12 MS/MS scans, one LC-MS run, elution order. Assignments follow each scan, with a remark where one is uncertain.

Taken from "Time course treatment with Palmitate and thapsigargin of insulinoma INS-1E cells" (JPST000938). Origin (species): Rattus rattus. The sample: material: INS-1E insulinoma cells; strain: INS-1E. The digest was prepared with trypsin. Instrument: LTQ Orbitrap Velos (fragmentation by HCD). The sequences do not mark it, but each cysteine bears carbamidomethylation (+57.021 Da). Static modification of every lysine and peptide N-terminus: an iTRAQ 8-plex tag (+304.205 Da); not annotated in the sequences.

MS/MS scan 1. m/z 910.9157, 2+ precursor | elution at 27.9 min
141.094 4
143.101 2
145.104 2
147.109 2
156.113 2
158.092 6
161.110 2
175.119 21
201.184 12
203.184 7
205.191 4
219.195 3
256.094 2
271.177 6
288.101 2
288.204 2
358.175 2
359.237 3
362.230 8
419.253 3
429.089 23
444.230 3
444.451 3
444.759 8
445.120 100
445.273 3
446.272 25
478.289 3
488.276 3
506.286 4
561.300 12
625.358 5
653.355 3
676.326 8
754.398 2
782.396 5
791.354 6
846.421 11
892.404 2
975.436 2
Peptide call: GGSFEM[Oxidation]TDDDSAIR
Confidence: near certain
Theoretical neutral mass: 1819.8201 Da
Fragment annotation: {"y_1+ +R": 175.119, "y_2+ +I": 288.204, "y_3+ +A": 359.237, "y_4+ +S": 446.272, "y_5+ +D": 561.300, "y_6+ +D": 676.326, "y_7+ +D": 791.354, "y_8+ +T": 892.404, "b_1+ +G": 362.230, "b_2+ +G": 419.253, "b_3+ +S": 506.286, "b_4+ +F": 653.355, "b_5+ +E": 782.396, "y_1-NH3+": 158.092, "y_2-NH3+": 271.177, "y_9-CH4SO+": 975.436, "b_3-H2O+": 488.276, "a_3+": 478.289, "a_4+": 625.358, "a_5+": 754.398}

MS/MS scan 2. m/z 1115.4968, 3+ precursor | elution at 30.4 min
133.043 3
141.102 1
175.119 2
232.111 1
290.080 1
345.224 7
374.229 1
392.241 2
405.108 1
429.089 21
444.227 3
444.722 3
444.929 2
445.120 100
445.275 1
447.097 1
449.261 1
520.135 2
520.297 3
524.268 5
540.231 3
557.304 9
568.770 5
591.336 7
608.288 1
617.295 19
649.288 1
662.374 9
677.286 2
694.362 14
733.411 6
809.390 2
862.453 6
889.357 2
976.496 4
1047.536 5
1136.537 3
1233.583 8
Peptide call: SGAAAAENACEDDSCVQAPPTEDHPDVAR
Confidence: near certain
Theoretical neutral mass: 3343.4624 Da
Fragment annotation: {"y_1+ +R": 175.119, "y_3+ +VA": 345.224, "y_5+ +PD": 557.304, "y_6+ +H": 694.362, "y_7+ +D": 809.390, "y_10+ +PTE": 1136.537, "y_10++": 568.770, "y_11+ +P": 1233.583, "y_11++": 617.295, "b_1+ +S": 392.241, "b_2+ +G": 449.261, "b_3+ +A": 520.297, "b_4+ +A": 591.336, "b_5+ +A": 662.374, "b_6+ +A": 733.411, "b_7+ +E": 862.453, "b_8+ +N": 976.496, "b_9+ +A": 1047.536, "y_11-H2O++": 608.288, "CE internal": 290.080, "CED internal": 405.108, "CEDD internal": 520.135, "PPTED internal": 540.231, "PPTEDH internal": 677.286, "imm. C(cam)": 133.043}

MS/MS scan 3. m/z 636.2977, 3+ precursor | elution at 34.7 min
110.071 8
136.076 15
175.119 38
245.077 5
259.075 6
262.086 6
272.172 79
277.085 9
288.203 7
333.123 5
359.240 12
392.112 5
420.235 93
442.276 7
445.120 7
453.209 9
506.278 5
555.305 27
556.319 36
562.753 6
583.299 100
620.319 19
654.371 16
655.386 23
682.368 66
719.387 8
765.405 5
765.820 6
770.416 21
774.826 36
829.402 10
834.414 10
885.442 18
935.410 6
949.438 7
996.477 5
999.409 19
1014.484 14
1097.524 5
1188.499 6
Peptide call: DYVM[Oxidation]EDDVNM[Oxidation]AIR
Confidence: near certain
Theoretical neutral mass: 1905.8755 Da
Fragment annotation: {"y_1+ +R": 175.119, "y_2+ +I": 288.203, "y_3+ +A": 359.240, "y_4+ +M[Oxidation]": 506.278, "y_5+ +N": 620.319, "y_6+ +V": 719.387, "y_7+ +D": 834.414, "y_8+ +D": 949.438, "b_1+ +D": 420.235, "b_2+ +Y": 583.299, "b_3+ +V": 682.368, "b_4+ +M[Oxidation]": 829.402, "b_7+ +EDD": 1188.499, "y_4-CH4SO+": 442.276, "y_5-CH4SO+": 556.319, "y_6-CH4SO+": 655.386, "y_7-CH4SO+": 770.416, "y_8-CH4SO+": 885.442, "y_9-CH4SO+": 1014.484, "b_4-CH4SO+": 765.405, "a_2+": 555.305, "a_3+": 654.371, "ED internal": 245.077, "M[Oxidation]E-H2O internal": 259.075, "NM[Oxidation] internal": 262.086, "M[Oxidation]E internal": 277.085, "NM[Oxidation]A internal": 333.123, "M[Oxidation]ED internal": 392.112, "imm. Y": 136.076}

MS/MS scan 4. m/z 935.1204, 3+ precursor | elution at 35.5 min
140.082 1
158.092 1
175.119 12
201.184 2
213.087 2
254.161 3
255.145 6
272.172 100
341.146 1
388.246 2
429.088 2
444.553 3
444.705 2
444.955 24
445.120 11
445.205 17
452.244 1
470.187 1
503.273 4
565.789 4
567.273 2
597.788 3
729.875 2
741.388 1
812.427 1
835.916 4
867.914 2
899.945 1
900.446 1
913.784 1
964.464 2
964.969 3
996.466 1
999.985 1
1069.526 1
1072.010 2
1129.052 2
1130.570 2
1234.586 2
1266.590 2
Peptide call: M[Oxidation]DEQRVDLAGSPDQEASGLPDPR
Confidence: very likely
Theoretical neutral mass: 2802.3397 Da
Fragment annotation: {"y_1+ +R": 175.119, "y_2+ +P": 272.172, "y_7+": 741.388, "y_8+ +A": 812.427, "y_10+ +QE": 1069.526, "b_1+ +M[Oxidation]": 452.244, "b_2+ +D": 567.273, "b_7++": 597.788, "b_13++": 867.914, "b_15++ +QE": 996.466, "b_21++": 1266.590, "y_1-NH3+": 158.092, "y_2-H2O+": 254.161, "y_2-NH3+": 255.145, "b_2-CH4SO+": 503.273, "b_7-CH4SO+": 1130.570, "precursor-CH4SO+++": 913.784, "PD internal": 213.087, "PDQ internal": 341.146, "PDQE internal": 470.187}

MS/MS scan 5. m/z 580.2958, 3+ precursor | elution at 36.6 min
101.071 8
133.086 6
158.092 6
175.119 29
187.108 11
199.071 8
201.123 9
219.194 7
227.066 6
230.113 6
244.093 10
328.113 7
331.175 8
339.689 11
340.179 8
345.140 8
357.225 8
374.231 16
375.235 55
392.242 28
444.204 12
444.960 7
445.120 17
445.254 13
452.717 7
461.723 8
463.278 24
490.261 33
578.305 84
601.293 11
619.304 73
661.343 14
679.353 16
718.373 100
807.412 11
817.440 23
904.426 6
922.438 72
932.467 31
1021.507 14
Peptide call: SADTQDVVEDSLR
Confidence: near certain
Theoretical neutral mass: 1737.8688 Da
Fragment annotation: {"y_1+ +R": 175.119, "y_3+ +SL": 375.235, "y_4+ +D": 490.261, "y_5+ +E": 619.304, "y_6+ +V": 718.373, "y_7+ +V": 817.440, "y_8+ +D": 932.467, "b_1+ +S": 392.242, "b_2+ +A": 463.278, "b_3+ +D": 578.305, "b_4+ +T": 679.353, "b_5+ +Q": 807.412, "b_6+ +D": 922.438, "b_7+ +V": 1021.507, "y_1-NH3+": 158.092, "y_3-H2O+": 357.225, "y_5-H2O+": 601.293, "b_4-H2O+": 661.343, "b_6-H2O+": 904.426, "SL internal": 201.123, "TQ internal": 230.113, "QD internal": 244.093, "DTQ internal": 345.140, "TQDV internal": 444.204, "imm. Q": 101.071}

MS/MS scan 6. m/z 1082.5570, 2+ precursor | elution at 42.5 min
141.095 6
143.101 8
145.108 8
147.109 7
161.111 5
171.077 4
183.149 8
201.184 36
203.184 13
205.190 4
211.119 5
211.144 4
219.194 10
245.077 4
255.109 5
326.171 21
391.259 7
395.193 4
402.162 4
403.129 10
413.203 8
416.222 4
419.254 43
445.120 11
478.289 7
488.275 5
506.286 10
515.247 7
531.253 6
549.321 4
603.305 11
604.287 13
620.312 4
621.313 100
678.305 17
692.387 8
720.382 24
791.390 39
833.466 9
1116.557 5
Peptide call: NSDVLQSPLDSTARDEL
Confidence: near certain
Theoretical neutral mass: 2163.0962 Da
Fragment annotation: {"y_5+": 603.305, "y_7+ +ST": 791.390, "y_10+ +PLD": 1116.557, "b_1+ +N": 419.254, "b_2+ +S": 506.286, "b_3+ +D": 621.313, "b_4+ +V": 720.382, "b_5+ +L": 833.466, "y_4-NH3+": 515.247, "b_2-H2O+": 488.275, "b_3-NH3+": 604.287, "a_1+": 391.259, "a_2+": 478.289, "a_4+": 692.387, "PL-CO internal": 183.149, "PL internal": 211.144, "DE internal": 245.077, "PLD internal": 326.171, "SPLD internal": 413.203, "STAR internal": 416.222}

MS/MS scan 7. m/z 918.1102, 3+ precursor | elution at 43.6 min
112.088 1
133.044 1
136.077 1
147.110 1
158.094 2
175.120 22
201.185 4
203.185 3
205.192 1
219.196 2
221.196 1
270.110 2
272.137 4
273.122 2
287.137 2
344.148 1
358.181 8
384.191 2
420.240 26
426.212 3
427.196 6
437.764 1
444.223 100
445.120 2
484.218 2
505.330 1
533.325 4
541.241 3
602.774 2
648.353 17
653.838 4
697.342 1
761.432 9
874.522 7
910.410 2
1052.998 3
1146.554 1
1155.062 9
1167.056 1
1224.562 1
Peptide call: DIDLICSNALEYNPDRDPGDR
Confidence: very likely
Theoretical neutral mass: 2751.3077 Da
Fragment annotation: {"y_1+ +R": 175.120, "y_4+ +PGD": 444.223, "y_6++ +RD": 358.181, "y_10++": 602.774, "y_18++": 1052.998, "y_20++ +ID": 1167.056, "b_1+ +D": 420.240, "b_2+ +I": 533.325, "b_3+ +D": 648.353, "b_4+ +L": 761.432, "b_5+ +I": 874.522, "b_17++": 1155.062, "y_1-NH3+": 158.094, "y_2-H2O+": 272.137, "y_2-NH3+": 273.122, "y_4-H2O+": 426.212, "y_4-NH3+": 427.196, "y_5-H2O+": 541.241, "y_6-H2O+": 697.342, "y_8-NH3+": 910.410, "b_17-NH3++": 1146.554, "a_2+": 505.330, "DPG internal": 270.110, "PDRD internal": 484.218, "imm. R-NH3": 112.088, "imm. C(cam)": 133.044, "imm. Y": 136.077}

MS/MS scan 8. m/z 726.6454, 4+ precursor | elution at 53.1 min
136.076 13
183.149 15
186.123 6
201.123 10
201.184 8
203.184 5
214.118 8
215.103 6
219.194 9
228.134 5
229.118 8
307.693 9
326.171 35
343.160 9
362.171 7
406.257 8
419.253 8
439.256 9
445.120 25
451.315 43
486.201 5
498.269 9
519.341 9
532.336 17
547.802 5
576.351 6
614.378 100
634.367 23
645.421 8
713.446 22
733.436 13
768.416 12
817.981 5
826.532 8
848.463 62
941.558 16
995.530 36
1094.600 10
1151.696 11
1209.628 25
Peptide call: TIDVDFVDINVGCPIDLVYK
Confidence: near certain
Theoretical neutral mass: 2902.5612 Da
Fragment annotation: {"y_1+ +K": 451.315, "y_2+ +Y": 614.378, "y_2++": 307.693, "y_3+ +V": 713.446, "y_4+ +L": 826.532, "y_5+ +D": 941.558, "y_7+ +PI": 1151.696, "y_7++": 576.351, "b_1+ +T": 406.257, "b_2+ +I": 519.341, "b_3+ +D": 634.367, "b_4+ +V": 733.436, "b_5+ +D": 848.463, "b_6+ +F": 995.530, "b_7+ +V": 1094.600, "b_8+ +D": 1209.628, "NV-CO internal": 186.123, "ID-CO internal": 201.123, "NV internal": 214.118, "DV internal": 215.103, "IN internal": 228.134, "ID internal": 229.118, "PID internal": 326.171, "DIN internal": 343.160, "VDF internal": 362.171, "PIDL internal": 439.256, "CPID internal": 486.201, "imm. Y": 136.076}

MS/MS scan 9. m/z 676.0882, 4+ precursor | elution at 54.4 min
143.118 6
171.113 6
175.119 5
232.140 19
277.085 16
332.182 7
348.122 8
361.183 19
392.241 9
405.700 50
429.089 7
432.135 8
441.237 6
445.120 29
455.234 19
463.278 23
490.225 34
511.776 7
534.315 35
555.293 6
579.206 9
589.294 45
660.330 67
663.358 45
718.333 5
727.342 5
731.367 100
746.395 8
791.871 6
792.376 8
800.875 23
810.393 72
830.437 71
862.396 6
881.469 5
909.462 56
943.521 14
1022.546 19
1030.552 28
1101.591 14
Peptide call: SAAEM[Oxidation]VLSDDNFASIVAAVEEGR
Confidence: near certain
Theoretical neutral mass: 2700.3219 Da
Fragment annotation: {"y_1+ +R": 175.119, "y_2+ +G": 232.140, "y_3+ +E": 361.183, "y_4+ +E": 490.225, "y_5+ +V": 589.294, "y_6+ +A": 660.330, "y_7+ +A": 731.367, "y_8+ +V": 830.437, "y_9+ +I": 943.521, "y_10+ +S": 1030.552, "y_11+ +A": 1101.591, "b_1+ +S": 392.241, "b_2+ +A": 463.278, "b_3+ +A": 534.315, "b_4+ +E": 663.358, "b_5+ +M[Oxidation]": 810.393, "b_6+ +V": 909.462, "b_7+ +L": 1022.546, "b_5-CH4SO+": 746.395, "a_6+": 881.469, "VA-CO internal": 143.118, "VA internal": 171.113, "EM[Oxidation] internal": 277.085, "AEM[Oxidation] internal": 348.122, "SDDN internal": 432.135}

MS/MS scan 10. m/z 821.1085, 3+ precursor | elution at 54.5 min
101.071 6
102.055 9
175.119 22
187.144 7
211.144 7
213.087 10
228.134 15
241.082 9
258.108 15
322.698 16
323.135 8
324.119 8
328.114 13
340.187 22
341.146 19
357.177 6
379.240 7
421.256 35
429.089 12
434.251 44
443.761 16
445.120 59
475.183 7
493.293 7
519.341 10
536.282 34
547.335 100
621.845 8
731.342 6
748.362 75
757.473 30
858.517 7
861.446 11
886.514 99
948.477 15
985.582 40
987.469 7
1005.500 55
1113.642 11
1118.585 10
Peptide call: ELPLEVQETLGSIPDDFVR
Confidence: near certain
Theoretical neutral mass: 2460.3055 Da
Fragment annotation: {"y_1+ +R": 175.119, "y_3+ +FV": 421.256, "y_4+ +D": 536.282, "y_6+ +PD": 748.362, "y_7+ +I": 861.446, "y_8+ +S": 948.477, "y_9+ +G": 1005.500, "y_10+ +L": 1118.585, "b_1+ +E": 434.251, "b_2+ +L": 547.335, "b_4+ +PL": 757.473, "b_5+ +E": 886.514, "b_6+ +V": 985.582, "b_7+ +Q": 1113.642, "y_6-NH3+": 731.342, "a_2+": 519.341, "a_5+": 858.517, "LP internal": 211.144, "PD internal": 213.087, "VQ internal": 228.134, "QE internal": 258.108, "PDD internal": 328.114, "PLE internal": 340.187, "EVQ internal": 357.177, "PDDF internal": 475.183, "imm. Q": 101.071, "imm. E": 102.055}

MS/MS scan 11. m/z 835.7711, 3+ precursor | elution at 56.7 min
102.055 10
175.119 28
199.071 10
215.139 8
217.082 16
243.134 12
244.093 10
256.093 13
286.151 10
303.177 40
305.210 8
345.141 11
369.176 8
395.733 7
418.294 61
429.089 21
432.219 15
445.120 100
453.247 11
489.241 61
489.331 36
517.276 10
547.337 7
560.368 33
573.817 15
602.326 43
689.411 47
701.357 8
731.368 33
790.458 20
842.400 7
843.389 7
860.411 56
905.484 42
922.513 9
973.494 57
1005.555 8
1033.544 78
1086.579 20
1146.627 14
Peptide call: IAAETDQIGSEIIEELGEQR
Confidence: near certain
Theoretical neutral mass: 2504.2913 Da
Fragment annotation: {"y_1+ +R": 175.119, "y_2+ +Q": 303.177, "y_3+ +E": 432.219, "y_4+ +G": 489.241, "y_5+ +L": 602.326, "y_6+ +E": 731.368, "y_7+ +E": 860.411, "y_8+ +I": 973.494, "y_9+ +I": 1086.579, "b_1+ +I": 418.294, "b_2+ +A": 489.331, "b_3+ +A": 560.368, "b_4+ +E": 689.411, "b_5+ +T": 790.458, "b_6+ +D": 905.484, "b_7+ +Q": 1033.544, "b_8+ +I": 1146.627, "y_2-NH3+": 286.151, "y_7-H2O+": 842.400, "y_7-NH3+": 843.389, "a_7+": 1005.555, "TD-H2O internal": 199.071, "EI-CO internal": 215.139, "TD internal": 217.082, "EI internal": 243.134, "DQ internal": 244.093, "TDQ internal": 345.141, "imm. E": 102.055, "tag ion": 305.210}

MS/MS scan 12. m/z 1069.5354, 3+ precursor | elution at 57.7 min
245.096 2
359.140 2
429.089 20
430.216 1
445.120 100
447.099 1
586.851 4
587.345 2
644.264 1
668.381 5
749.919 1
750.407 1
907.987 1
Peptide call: ILRDIEQYYSTQIDEM[Oxidation]PM[Oxidation]NVADLI
Confidence: toss-up
Fragment annotation: {"b_7++": 586.851, "b_8++ +Y": 668.381, "b_9++ +Y": 749.919, "b_12++ +STQ": 907.987, "b_7++ M+1": 587.345}